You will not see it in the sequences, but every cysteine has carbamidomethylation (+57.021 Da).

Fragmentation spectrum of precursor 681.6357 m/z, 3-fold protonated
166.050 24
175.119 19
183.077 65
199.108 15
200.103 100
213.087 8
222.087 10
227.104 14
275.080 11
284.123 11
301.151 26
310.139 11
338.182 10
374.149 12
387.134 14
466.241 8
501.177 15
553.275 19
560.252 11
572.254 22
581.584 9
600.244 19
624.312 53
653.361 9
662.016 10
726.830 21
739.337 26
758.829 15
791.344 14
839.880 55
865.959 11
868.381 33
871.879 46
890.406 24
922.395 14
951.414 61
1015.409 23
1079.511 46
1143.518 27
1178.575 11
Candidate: AQTPECNVKM(ox)EDASQYR
How sure: 0.99
Modified residues: oxidation on M10 | Precursor error: +0.9 ppm | Intensity explained: 89% | Backbone bonds with an ion: 12 of 16 | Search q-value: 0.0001 | Protein match: Reelin (DPMN_131701, A0A9D4FR46) | Position in protein: 2168-2184 | Taxon: Dreissena polymorpha | Neutral mass: 2041.885 Da
Assigned peaks: y1 (175.12) | b2-NH3 (183.08) | internal TP (199.11) | b2 (200.10) | internal PE (227.10) | internal CN (275.08) | b3-NH3 (284.12) | b3 (301.15) | y2 (338.18) | internal CNV (374.15) | internal PEC (387.13) | y3 (466.24) | internal PECN (501.18) | y4 (553.28) | y9^2 (572.25) | y14^3 (581.58) | internal PECNV (600.24) | y5 (624.31) | y12-CH4SO^2 (726.83) | y6 (739.34) | y12^2 (758.83) | y14-CH4SO^2 (839.88) | y7 (868.38) | y14^2 (871.88) | y15-CH4SO^2 (890.41) | y15^2 (922.40) | y8-CH4SO (951.41) | y8 (1015.41) | y9-CH4SO (1079.51) | y9 (1143.52) | y10-CH4SO (1178.58)

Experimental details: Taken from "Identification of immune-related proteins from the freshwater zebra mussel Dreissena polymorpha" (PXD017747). Species: Dreissena polymorpha. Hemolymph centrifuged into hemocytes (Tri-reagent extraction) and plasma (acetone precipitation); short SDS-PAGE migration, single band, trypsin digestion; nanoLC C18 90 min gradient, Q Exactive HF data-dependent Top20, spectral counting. Protease used: trypsin. Tandem mass spectra were obtained on Q Exactive HF.